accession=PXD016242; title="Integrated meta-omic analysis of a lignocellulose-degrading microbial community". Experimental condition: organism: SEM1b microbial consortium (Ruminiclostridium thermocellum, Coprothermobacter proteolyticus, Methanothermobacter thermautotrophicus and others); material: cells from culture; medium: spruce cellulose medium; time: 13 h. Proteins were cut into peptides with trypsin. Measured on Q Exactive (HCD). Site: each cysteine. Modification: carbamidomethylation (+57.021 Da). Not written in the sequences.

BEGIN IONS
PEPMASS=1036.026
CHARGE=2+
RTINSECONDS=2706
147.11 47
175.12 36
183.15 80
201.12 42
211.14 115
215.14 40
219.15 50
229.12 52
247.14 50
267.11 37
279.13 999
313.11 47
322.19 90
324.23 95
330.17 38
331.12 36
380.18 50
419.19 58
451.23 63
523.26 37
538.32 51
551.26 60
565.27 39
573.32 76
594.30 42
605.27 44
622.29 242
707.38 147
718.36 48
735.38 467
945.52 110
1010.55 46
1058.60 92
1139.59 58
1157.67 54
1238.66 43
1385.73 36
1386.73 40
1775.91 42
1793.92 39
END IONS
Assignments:
279.13 y2+ +PY
380.18 y3+ +T
322.19 b3+ +IAH
451.23 b4+ +E
565.27 b5+ +N
622.29 b6+ +G
735.38 b7+ +I
945.52 b9+ +PL
1058.60 b10+ +I
1157.67 b11+ +V
1386.73 b13+ +DN
419.19 y4-H2O+
605.27 b6-NH3+
718.36 b7-NH3+
594.30 a6+
707.38 a7+
183.15 internal IP-CO
211.14 internal IP
267.11 internal HE
313.11 internal DNT-H2O
324.23 internal IPL
331.12 internal DNT
538.32 internal PLIVD
Peptide candidates: {"IAHENGIPLIVDNTFGTPY": "confident"}
PTMs: none | Intensity explained: 79% | Backbone bonds with an ion: 11 of 18 | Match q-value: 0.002 | Source protein: O-acetylhomoserine/O-acetylserine sulfhydrylase (Cthe_1842, A3DGI4) | Location: 173-191 | Species: Acetivibrio thermocellus | Stretches of unproven order: I1-H3, P8-L9, D12-N13, T14-G16, P18-Y19